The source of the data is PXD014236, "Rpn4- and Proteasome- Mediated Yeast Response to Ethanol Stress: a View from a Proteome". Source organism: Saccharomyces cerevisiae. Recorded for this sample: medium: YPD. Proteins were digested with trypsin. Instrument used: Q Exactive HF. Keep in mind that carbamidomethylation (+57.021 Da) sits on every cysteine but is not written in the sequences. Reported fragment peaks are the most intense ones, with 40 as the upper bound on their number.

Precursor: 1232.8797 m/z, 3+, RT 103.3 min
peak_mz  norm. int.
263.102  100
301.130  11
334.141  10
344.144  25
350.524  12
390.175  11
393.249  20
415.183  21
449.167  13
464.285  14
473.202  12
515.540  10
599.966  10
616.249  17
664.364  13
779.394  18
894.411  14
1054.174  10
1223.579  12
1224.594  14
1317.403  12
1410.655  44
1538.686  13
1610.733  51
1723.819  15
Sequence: FDLDADDTTSNFQGWNFLAEGESNKDDAEAFVK (good, 90%)
Modifications: none; Molecular formula: C162H230N40O60; Monoisotopic mass: 3695.6176 Da; Precursor mass error: -0.1 ppm; Intensity explained: 57%; Backbone bonds with an ion: 8 of 32; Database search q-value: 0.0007; Source protein: ATP-dependent RNA helicase DRS1 (DRS1, P32892); Organism: Saccharomyces cerevisiae; Precursor neutral mass: 3695.617 Da; Order not shown by the fragments: F1-D2, L3-A19, E20-E22, S23-K25, A28-E29, F31-K33
Identified fragments: 263.102 -> b2, 301.130 -> internal-WN, 344.144 -> internal-DLD, 390.175 -> internal-NFQ, 393.249 -> y3, 415.183 -> internal-DLDA, 464.285 -> y4, 473.202 -> b4-H2O, 664.364 -> y6, 779.394 -> y7, 894.411 -> y8, 1223.579 -> y11, 1538.686 -> y14